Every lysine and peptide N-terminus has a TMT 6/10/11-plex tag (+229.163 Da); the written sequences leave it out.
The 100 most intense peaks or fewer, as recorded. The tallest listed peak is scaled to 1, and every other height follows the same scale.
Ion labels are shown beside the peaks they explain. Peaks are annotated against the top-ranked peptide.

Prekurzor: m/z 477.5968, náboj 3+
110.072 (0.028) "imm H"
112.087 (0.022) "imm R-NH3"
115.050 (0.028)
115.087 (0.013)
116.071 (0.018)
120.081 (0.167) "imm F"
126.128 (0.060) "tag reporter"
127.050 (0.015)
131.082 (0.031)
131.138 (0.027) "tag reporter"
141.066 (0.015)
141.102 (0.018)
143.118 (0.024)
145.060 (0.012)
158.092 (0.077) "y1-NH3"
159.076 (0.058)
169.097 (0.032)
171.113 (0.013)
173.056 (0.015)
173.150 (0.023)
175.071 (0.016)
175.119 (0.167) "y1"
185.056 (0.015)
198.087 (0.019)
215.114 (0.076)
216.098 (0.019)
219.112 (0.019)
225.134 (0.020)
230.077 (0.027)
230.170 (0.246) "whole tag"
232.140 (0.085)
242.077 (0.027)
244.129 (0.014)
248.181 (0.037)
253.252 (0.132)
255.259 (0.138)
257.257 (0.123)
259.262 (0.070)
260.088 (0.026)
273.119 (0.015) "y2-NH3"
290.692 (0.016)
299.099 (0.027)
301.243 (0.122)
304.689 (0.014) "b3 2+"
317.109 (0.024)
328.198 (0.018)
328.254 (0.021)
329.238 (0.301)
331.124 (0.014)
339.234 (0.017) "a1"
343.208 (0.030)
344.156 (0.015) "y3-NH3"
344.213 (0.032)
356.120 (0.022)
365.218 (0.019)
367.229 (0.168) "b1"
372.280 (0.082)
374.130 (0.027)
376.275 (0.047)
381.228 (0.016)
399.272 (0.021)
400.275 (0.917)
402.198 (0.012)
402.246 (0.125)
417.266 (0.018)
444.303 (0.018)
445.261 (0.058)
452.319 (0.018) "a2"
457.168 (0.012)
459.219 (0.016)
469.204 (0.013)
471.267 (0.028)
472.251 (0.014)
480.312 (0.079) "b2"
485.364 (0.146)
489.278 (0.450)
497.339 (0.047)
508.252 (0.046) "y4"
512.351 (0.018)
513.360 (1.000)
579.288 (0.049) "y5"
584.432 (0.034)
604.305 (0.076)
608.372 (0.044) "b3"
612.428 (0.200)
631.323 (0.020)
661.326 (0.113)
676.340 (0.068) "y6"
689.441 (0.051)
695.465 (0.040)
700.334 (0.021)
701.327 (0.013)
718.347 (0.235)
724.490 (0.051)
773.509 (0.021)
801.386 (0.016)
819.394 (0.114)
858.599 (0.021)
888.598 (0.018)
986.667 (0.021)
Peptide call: HLQFPAFADR
Estimated probability: 90%
Mods: only the fixed ones; Monoisotopic mass: 1429.7669 Da; Precursor mass error: +1.1 ppm; Matched intensity: 18%; Bonds covered: 7 of 9; Source protein: Isocitrate dehydrogenase (NAD(+)) idh1 (KIW84_043148, A0A9D5ANQ3); Taxon: Pisum sativum; Residues whose order the peaks leave open: F7-D9
Probably mixed in: VALVTGGDSGIGR (3+), giving 232.14 y2; 400.28 b2; 402.25 y4; 489.28 y5; 513.36 b3; 604.31 y6; 612.43 b4; 661.33 y7; 718.35 y8; 819.39 y9

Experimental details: Sample species: Lathyrus oleraceus subsp. oleraceus. Recorded for this sample: material: seed protein isolate. Proteins were cut into peptides with trypsin. The instrument used was Q Exactive.